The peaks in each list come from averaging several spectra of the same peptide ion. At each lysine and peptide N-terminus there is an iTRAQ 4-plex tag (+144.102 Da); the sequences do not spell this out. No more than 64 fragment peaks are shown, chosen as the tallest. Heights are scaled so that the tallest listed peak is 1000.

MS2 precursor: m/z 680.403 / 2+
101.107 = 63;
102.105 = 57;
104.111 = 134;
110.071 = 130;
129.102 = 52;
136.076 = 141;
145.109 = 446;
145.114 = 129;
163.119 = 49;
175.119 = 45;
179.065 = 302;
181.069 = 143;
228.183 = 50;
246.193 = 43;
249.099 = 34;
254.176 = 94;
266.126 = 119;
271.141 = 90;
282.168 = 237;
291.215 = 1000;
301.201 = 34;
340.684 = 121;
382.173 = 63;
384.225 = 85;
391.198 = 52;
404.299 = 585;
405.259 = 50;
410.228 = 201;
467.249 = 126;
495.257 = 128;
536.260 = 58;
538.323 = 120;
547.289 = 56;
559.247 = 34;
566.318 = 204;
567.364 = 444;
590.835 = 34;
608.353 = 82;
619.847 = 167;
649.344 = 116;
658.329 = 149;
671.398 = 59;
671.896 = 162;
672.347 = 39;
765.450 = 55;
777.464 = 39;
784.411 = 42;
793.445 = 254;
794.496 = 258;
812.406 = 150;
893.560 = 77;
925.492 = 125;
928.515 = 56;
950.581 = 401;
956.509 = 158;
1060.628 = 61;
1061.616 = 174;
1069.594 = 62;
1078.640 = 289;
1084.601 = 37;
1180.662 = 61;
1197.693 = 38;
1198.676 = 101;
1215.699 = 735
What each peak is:
291.215 → y1 +K
404.299 → y2 +I
567.364 → y3 +Y
794.496 → y5 +NL
893.560 → y6 +V
950.581 → y7 +G
1078.640 → y8 +Q
282.168 → b1 +H
410.228 → b2 +Q
467.249 → b3 +G
566.318 → b4 +V
340.684 → b5++ +N
793.445 → b6 +L
956.509 → b7 +Y
1069.594 → b8 +I
777.464 → y5-NH3
1061.616 → y8-NH3
254.176 → a1
538.323 → a4
765.450 → a6
928.515 → a7
671.398 → precursor-H2O++
671.896 → precursor-NH3++
271.141 → int GVN
384.225 → int GVNL
391.198 → int NLY
110.071 → imm H
136.076 → imm Y
145.109 → whole tag
Top hit: HQGVNLYIK
Assignment confidence: high, 99%
Close rivals: -
Molecular formula: C57[13C]6H102N16[15N]2O15; Bonds covered: 8 of 8; Residues whose order the peaks leave open: none

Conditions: The sample derives from Plasmodium falciparum. Fragment ions were generated by HCD.